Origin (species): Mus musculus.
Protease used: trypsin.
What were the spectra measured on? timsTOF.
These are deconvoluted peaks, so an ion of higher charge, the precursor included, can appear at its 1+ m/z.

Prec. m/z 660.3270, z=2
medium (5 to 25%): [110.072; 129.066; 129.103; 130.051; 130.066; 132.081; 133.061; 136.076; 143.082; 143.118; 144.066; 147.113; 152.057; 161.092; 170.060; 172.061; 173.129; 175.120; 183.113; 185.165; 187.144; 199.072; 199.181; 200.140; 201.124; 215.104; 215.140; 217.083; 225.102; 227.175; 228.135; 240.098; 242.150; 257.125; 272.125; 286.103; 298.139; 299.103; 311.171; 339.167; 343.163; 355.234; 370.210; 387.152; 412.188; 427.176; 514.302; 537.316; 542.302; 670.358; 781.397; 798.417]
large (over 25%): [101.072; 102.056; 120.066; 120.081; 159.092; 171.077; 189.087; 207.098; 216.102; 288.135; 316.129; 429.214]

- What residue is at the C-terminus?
  Residue: threonine (T).

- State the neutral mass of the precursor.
  1318.639 Da. Working: subtract the proton mass 1.00728 from the m/z, then multiply by 2.

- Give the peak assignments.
  Q immonium at 101.072; y1-H2O at 102.056; y1 at 120.066; W immonium at 159.092; y2-H2O at 189.087; internal DT-H2O at 199.072; internal LL-CO at 199.181; internal QV-CO at 200.140; y2 at 207.098; internal VD at 215.104; internal DT at 217.083; internal LL at 227.175; internal QV at 228.135; internal LQ at 242.150; internal QQ at 257.125; a2 at 288.135; b2 at 316.129; internal QVD at 343.163; internal LLQ at 355.234; internal LQQ at 370.210; b3 at 429.214; a4 at 514.302; b4 at 542.302; b5 at 670.358; b6-NH3 at 781.397; b6 at 798.417

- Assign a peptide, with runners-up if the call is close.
  WELLQQVDTST (0.99)